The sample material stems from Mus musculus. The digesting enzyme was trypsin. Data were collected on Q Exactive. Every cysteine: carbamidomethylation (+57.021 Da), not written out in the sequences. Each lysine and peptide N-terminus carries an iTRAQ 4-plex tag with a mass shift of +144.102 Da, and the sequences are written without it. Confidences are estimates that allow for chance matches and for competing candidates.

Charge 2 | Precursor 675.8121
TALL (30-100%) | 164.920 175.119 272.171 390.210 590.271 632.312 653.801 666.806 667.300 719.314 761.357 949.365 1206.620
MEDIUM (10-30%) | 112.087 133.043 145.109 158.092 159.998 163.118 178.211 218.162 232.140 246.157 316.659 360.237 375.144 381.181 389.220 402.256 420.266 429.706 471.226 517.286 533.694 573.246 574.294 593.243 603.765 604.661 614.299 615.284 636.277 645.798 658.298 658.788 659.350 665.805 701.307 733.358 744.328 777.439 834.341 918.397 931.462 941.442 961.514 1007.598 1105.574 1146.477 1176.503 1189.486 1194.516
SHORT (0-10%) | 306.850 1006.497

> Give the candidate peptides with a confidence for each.
  TRDDEPTCGR: 99%

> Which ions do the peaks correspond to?
| m/z | ion |
|---|---|
| 590.271 | y5 |
| 632.312 | b4 |
| 719.314 | y6 |
| 667.300 | precursor-NH3++ |
| 175.119 | y1 |
| 761.357 | b5 |
| 666.806 | precursor-H2O++ |
| 949.365 | y8 |
| 834.341 | y7 |
| 517.286 | b3 |
| 701.307 | y6-H2O |
| 615.284 | b4-NH3 |
| 246.157 | b1 |
| 744.328 | b5-NH3 |
| 429.706 | b6++ |
| 573.246 | y5-NH3 |
| 471.226 | b7-H2O++ |
| 232.140 | y2 |
| 218.162 | a1 |
| 158.092 | y1-NH3 |
| 145.109 | intact tag |
| 381.181 | b5++ |
| 941.442 | b7-H2O |
| 614.299 | b4-H2O |
| 112.087 | imm(R-NH3) |
| 1176.503 | b9 |
| 375.144 | y3-NH3 |
| 733.358 | a5 |
| 402.256 | b2 |
| 133.043 | imm(C(cam)) |

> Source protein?
Adipocyte plasma membrane-associated protein (Apmap, Q9D7N9), residues 141 to 150.